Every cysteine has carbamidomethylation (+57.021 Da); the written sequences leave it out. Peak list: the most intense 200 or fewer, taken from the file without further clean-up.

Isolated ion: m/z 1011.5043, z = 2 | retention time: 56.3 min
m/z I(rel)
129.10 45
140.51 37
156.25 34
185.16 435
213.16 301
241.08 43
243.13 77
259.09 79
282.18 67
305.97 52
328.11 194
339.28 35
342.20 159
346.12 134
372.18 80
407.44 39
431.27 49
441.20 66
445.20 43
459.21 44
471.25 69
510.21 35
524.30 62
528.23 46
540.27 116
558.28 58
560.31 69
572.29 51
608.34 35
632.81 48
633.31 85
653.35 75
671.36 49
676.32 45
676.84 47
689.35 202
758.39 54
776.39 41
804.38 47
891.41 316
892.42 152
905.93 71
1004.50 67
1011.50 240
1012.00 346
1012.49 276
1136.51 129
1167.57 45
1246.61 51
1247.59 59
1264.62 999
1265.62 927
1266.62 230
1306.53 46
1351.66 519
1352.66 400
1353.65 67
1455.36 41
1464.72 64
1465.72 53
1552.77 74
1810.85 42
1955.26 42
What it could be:
1) VIEESLSPYLSDEERQK | 0.99
Modifications: none
Chemical formula: C87H140N22O33
Theoretical neutral mass: 2020.9953 Da
Share of listed intensity explained: 75%
Bond coverage: 13 of 16
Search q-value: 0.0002
Observed mass: 2020.994 Da
Residues the ladder does not order: V1-I2, R15-K17
Labelled peaks: y10 = 1264.62; y10 iso1 = 1265.62; y11 = 1351.66; a2 = 185.16; y11 iso1 = 1352.66; y7 = 891.41; b2 = 213.16; y10 iso2 = 1266.62; y5 = 689.35; internal EES-H2O = 328.11; b3 = 342.20; y7 iso1 = 892.42; internal EES = 346.12; b5-H2O = 540.27; internal IEE = 372.18; internal EE = 259.09; internal IE = 243.13; b6-H2O = 653.35; b4 = 471.25; y4 = 560.31; y8 = 1004.50; y12 = 1464.72; y10-NH3 = 1247.59; b5 = 558.28; b7 = 758.39; y12 iso1 = 1465.72; y10-H2O = 1246.61; y3 = 431.27; b6 = 671.36; y10 2+ = 632.81; y6 = 804.38; y1-H2O = 129.10; y11 2+ = 676.32; y9 = 1167.57; internal IEES = 459.21; internal EE-H2O = 241.08; y13 2+ = 776.39

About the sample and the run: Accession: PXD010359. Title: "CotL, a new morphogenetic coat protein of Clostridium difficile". This one is from Clostridioides difficile 630. Enzyme: trypsin. Mass spectrometer: Q Exactive HF. Fragmentation method: HCD.